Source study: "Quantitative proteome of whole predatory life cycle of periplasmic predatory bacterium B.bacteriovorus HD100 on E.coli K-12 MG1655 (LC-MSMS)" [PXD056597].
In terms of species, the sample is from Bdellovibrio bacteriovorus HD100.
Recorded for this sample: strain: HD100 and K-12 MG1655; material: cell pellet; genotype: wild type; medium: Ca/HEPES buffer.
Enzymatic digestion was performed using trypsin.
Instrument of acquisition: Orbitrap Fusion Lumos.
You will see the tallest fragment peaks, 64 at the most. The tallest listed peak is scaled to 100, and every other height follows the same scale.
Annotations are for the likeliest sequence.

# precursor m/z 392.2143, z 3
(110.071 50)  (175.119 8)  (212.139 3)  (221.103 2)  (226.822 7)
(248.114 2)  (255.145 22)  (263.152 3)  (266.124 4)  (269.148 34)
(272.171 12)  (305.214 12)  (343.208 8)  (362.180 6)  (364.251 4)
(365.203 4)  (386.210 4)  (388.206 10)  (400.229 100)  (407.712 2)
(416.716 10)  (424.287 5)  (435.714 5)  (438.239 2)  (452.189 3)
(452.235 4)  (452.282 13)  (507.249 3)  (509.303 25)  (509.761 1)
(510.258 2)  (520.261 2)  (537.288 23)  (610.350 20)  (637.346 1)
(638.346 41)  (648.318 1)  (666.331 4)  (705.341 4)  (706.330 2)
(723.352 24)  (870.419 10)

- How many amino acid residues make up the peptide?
  8 amino acid residues.

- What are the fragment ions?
  - 175.119: y1 +R
- 272.171: y2 +P
- 343.208: y3 +A
- 400.229: y4 +G
- 537.288: y5 +H
- 269.148: y5^2
- 666.331: y6 +E
- 723.352: y7 +G
- 362.180: y7^2
- 452.282: b1 +[TMTpro]-F
- 509.303: b2 +G
- 638.346: b3 +E
- 388.206: b4^2 +H
- 416.716: b5^2 +G
- 452.235: b6^2 +A
- 255.145: y2-NH3
- 520.261: y5-NH3
- 648.318: y6-H2O
- 705.341: y7-H2O
- 706.330: y7-NH3
- 407.712: b5-H2O^2
- 424.287: a1
- 610.350: a3
- 386.210: prec-H2O^3
- 266.124: internal HGA
- 110.071: imm H
- 305.214: intact tag

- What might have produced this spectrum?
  {"[TMTpro]-FGEHGAPR": "high, 99%"}

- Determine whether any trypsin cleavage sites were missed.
  Zero missed sites.

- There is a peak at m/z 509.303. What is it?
  m/z: 509.303 | Ion: b2 | Description: the first 2 residues (FG), charge 1+